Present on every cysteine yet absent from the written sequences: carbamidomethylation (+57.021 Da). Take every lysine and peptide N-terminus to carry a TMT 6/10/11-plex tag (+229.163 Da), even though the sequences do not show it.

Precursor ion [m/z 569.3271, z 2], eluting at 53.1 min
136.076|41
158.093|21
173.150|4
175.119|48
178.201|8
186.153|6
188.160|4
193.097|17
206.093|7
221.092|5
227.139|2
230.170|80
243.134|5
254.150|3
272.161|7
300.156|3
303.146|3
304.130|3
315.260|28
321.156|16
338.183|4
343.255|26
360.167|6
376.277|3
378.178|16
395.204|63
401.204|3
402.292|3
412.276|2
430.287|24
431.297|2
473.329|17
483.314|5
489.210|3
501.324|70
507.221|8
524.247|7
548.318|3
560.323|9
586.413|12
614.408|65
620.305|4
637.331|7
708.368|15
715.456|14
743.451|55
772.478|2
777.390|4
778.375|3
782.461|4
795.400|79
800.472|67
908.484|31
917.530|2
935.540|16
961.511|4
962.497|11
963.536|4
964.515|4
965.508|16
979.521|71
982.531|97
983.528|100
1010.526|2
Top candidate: ISALEGYR
Reliability: secure
Mods: only the fixed ones
Calculated mass: 1136.6393 Da
Mass error: +0.3 ppm
Protein: Asparagine--tRNA ligase, cytoplasmic (Nars1, Q8BP47)
Location: 128-135
Taxon: Mus musculus
Fragment annotation: immonium Y = 136.076; y1-NH3 = 158.093; y1 = 175.119; internal-GY-CO = 193.097; internal-GY = 221.092; tag ion = 230.170; internal-LE = 243.134; internal-SAL-H2O = 254.150; internal-SAL = 272.161; internal-LEG = 300.156; a1 = 315.260; y2-NH3 = 321.156; y2 = 338.183; b1 = 343.255; y3-NH3 = 378.178; y3 = 395.204; internal-SALE = 401.204; a2 = 402.292; b2-H2O = 412.276; b2 = 430.287; a3 = 473.329; b3-H2O = 483.314; b3 = 501.324; y4-NH3 = 507.221; y4 = 524.247; p-H2O^2+ = 560.323; a4 = 586.413; b4 = 614.408; y5-NH3 = 620.305; y5 = 637.331; y6 = 708.368; a5 = 715.456; b5 = 743.451; a6 = 772.478; y7-H2O = 777.390; y7-NH3 = 778.375; b6-H2O = 782.461; y7 = 795.400; b6 = 800.472; a7 = 935.540; b7 = 963.536

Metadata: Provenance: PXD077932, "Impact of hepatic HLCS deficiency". The sample was sourced from Mus musculus. The sample: run type: fraction series; material: liver; genotype: Hlcs floxed; time: 24 h fasted; tmt mix: eGFP-injected control and iCre-injected Hlcs liver knockout; fraction: 3. The protein sample was treated with trypsin for digestion. Peptides were fragmented with HCD and the spectra were recorded on Orbitrap Fusion Lumos.